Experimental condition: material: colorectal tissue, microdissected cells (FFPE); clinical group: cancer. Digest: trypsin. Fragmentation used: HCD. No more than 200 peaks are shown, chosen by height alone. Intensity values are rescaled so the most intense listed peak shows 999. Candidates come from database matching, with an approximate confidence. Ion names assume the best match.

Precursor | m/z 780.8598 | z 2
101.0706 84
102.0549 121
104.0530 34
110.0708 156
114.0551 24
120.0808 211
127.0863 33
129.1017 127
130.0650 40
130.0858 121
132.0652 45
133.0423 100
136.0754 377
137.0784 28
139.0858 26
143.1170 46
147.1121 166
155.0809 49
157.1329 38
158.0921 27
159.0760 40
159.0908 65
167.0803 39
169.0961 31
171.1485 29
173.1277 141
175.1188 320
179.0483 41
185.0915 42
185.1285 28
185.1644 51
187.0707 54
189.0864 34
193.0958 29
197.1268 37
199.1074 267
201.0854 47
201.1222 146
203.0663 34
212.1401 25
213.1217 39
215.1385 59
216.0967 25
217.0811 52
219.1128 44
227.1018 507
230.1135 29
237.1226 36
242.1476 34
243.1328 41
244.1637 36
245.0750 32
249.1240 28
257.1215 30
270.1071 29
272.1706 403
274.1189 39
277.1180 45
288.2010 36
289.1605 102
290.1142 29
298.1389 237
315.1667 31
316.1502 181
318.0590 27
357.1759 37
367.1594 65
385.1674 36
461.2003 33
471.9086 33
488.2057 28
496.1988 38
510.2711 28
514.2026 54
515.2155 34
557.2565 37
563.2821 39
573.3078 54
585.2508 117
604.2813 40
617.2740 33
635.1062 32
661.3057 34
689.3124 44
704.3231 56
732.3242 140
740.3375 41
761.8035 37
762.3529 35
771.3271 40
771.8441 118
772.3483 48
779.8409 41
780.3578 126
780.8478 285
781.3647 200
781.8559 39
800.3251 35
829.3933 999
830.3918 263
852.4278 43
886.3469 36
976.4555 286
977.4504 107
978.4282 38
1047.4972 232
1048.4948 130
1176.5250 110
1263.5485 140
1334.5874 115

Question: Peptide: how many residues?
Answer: It contains 14 residues.

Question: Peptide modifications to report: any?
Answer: No modification to report.

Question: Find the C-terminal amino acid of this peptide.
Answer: That is arginine (R).

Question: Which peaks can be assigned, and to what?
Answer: y7 829.3933, b2 227.1018, y1 175.1188, y8 976.4555, a2 199.1074, y7 M+1 830.3918, b3 298.1389, y9 1047.4972, imm. F 120.0808, b7 732.3242, y9 M+1 1048.4948, imm. E 102.0549, p-H2O++ 771.8441, b6 585.2508, y12 1334.5874, y10 1176.5250, y8 M+1 977.4504, y2 289.1605, imm. W 159.0908, b4-H2O 367.1594, a7 704.3231, internal SE 217.0811, internal PG 155.0809, p-H2O++ M+1 772.3483, internal EA 201.0854, internal AF 219.1128, internal AS 159.0760, y4 604.2813, b5-H2O 496.1988, a6 557.2565, a4 357.1759, b4 385.1674, internal SE-CO 189.0864, internal PG-CO 127.0863, y1-NH3 158.0921

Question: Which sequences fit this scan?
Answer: PEASEAFPGAWENR
Certainty: firm, 99%

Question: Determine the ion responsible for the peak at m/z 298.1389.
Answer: The signal at m/z 298.1389 is annotated b3: the first 3 residues (PEA), charge 1+.

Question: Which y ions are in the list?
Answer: y1, y2, y4, y7, y8, y9, y10 and y12.

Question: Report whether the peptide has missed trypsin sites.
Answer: It has none.